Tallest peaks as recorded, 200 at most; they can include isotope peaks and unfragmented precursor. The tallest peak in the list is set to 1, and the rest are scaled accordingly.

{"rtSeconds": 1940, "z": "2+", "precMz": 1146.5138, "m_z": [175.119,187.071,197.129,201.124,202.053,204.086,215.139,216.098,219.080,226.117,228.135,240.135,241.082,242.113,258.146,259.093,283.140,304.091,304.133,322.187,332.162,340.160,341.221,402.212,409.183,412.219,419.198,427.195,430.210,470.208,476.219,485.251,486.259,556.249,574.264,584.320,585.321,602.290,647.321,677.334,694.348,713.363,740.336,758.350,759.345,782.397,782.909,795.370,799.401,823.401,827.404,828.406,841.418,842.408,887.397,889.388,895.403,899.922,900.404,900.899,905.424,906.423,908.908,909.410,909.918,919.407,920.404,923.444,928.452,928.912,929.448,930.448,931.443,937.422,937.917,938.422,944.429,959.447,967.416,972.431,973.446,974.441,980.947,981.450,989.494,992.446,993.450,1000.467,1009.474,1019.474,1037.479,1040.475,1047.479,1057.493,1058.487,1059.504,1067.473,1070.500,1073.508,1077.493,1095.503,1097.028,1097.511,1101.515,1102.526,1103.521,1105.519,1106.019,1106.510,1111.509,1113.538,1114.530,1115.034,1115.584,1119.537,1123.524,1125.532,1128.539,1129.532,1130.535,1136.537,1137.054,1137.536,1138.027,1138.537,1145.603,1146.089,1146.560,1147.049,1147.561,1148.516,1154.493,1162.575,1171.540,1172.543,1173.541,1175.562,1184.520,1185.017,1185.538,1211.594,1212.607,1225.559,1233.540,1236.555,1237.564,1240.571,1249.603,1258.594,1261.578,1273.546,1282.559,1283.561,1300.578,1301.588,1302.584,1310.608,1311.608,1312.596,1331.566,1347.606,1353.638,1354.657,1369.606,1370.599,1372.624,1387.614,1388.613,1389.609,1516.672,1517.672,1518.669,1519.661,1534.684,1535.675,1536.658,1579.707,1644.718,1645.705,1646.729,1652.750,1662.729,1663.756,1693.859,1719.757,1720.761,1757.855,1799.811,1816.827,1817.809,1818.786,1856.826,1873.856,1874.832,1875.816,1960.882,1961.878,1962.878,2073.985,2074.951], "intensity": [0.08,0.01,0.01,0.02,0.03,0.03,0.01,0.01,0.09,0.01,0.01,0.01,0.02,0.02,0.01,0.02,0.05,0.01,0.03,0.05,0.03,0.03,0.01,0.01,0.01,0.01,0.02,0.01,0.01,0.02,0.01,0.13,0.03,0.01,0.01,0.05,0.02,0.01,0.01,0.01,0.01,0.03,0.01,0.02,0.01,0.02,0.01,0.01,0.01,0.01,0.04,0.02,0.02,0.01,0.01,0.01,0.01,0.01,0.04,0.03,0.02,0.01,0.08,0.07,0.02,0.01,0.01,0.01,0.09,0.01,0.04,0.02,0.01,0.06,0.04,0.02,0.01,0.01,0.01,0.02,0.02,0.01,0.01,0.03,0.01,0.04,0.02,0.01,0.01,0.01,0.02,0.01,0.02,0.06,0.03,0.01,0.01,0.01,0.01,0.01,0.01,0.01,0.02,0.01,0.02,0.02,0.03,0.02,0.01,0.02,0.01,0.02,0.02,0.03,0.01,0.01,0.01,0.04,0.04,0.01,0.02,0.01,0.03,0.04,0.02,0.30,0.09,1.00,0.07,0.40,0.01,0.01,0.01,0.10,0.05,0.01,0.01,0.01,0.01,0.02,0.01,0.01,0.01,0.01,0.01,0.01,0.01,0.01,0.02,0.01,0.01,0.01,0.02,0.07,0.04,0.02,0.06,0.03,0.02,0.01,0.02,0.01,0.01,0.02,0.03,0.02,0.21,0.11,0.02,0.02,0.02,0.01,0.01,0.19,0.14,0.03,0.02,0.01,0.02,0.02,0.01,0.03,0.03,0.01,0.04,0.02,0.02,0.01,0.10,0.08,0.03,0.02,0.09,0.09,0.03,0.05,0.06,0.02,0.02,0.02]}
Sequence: AM[+15.9949]LSGPGQFSENETNEVYFR
Confidence in the match: near certain
Formula: C99H146N26O35S
Theoretical neutral mass: 2291.0165 Da
Error: -1.5 ppm
Share of listed intensity explained: 46%
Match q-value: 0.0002
Peak assignments: 1387.61 is y11 | 1534.68 is y12 | 1535.68 is y12 isotope | 485.25 is y3 | 1388.61 is y11 isotope | 1171.54 is y9 | 1816.83 is y15 | 1873.86 is y16 | 928.45 is y7 | 219.08 is b2 | 175.12 is y1 | 908.91 is y15++ | 1300.58 is y10 | 909.41 is y15++ isotope | 937.42 is y16++ | 1961.88 is y17 isotope | 1057.49 is y8 | 283.14 is internal-PGQ | 1960.88 is y17 | 584.32 is y4 | 322.19 is y2 | 1172.54 is y9 isotope | 937.92 is y16++ isotope | 827.40 is y6 | 929.45 is y7 isotope | 900.40 is y15-NH3++ | 1719.76 is y14 | 992.45 is b10 | 1301.59 is y10 isotope | 1058.49 is y8 isotope | 1662.73 is y13 | 340.16 is internal-GPGQ | 332.16 is b3 | 713.36 is y5 | 486.26 is y3 isotope | 981.45 is y17++ isotope | 900.90 is y15-NH3++ isotope | 1370.60 is y11-NH3 | 758.35 is b8 | 938.42 is y16++ 2nd isotope | 905.42 is b9 | 828.41 is y6 isotope | 909.92 is y15++ 2nd isotope | 1720.76 is y14 isotope | 972.43 is y17-NH3++ | 201.12 is internal-LS | 1389.61 is y11 2nd isotope | 993.45 is b10 isotope | 1517.67 is y12-NH3 | 1516.67 is y12-H2O | 1037.48 is y18++ | 419.20 is b4 | 1645.71 is y13-NH3 | 242.11 is internal-SGP | 1283.56 is y10-NH3 | 841.42 is b9-CH4SO | 930.45 is y7 2nd isotope | 1856.83 is y16-NH3 | 1302.58 is y10 2nd isotope | 1962.88 is y17 2nd isotope | 1369.61 is y11-H2O | 585.32 is y4 isotope | 1518.67 is y12-NH3 isotope | 476.22 is b5 | 1282.56 is y10-H2O | 928.91 is y16-NH3++ | 412.22 is b5-CH4SO | 1173.54 is y9 2nd isotope | 740.34 is b8-H2O | 694.35 is b8-CH4SO | 1040.48 is y8-NH3 | 258.15 is internal-LSG | 1519.66 is y12-NH3 2nd isotope | 1644.72 is y13-H2O | 906.42 is b9 isotope | 430.21 is internal-PGQF | 980.95 is y17++ | 216.10 is internal-TN | 240.14 is internal-LSG-H2O

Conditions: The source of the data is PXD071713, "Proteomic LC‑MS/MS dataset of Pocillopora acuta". Source organism: Pocillopora acuta. Sample details: material: whole larvae (pool of 10); time: stage 4 settler. Protease: trypsin. Run on Q Exactive HF, fragmented with HCD.